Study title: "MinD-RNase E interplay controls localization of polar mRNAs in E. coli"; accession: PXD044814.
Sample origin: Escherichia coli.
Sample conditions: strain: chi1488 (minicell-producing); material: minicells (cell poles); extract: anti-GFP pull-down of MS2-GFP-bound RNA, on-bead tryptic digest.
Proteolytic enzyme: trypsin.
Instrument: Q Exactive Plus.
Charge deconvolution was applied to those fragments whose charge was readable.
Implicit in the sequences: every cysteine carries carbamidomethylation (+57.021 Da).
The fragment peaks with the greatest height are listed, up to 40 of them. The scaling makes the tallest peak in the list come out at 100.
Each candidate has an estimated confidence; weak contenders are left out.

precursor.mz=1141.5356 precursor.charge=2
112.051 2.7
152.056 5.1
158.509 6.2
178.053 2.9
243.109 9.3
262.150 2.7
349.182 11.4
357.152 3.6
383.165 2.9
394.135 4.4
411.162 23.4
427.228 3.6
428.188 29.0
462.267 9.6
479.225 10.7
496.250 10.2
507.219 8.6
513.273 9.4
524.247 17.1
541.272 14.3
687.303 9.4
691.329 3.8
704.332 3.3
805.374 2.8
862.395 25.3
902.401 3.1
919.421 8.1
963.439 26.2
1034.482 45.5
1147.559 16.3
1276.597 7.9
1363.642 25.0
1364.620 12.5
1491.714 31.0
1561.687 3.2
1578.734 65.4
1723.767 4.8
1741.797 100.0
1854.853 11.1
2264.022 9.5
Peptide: NGANAIYSGASEIATGNNDLSSR, probability 99%
PTMs: none; Elemental formula: C92H148N30O38; Theoretical neutral mass: 2281.0571 Da; Precursor error: -0.2 ppm; Bond coverage: 17 of 22; Protein match: Methyl-accepting chemotaxis protein I (tsr, P02942); Protein's organism: Escherichia coli; Measured neutral mass: 2281.057 Da
Fragment matches: 243.109: b3, 262.150: y2, 349.182: y3, 357.152: b4, 411.162: b5-NH3, 428.188: b5, 462.267: y4, 513.273: a6, 524.247: b6-NH3, 541.272: b6, 687.303: b7-NH3, 691.329: y6, 704.332: b7, 805.374: y7, 862.395: y8, 902.401: b10-NH3, 919.421: b10, 963.439: y9, 1034.482: y10, 1147.559: y11, 1276.597: y12, 1363.642: y13, 1491.714: y15, 1561.687: y16-NH3, 1578.734: y16, 1723.767: y17-H2O, 1741.797: y17, 1854.853: y18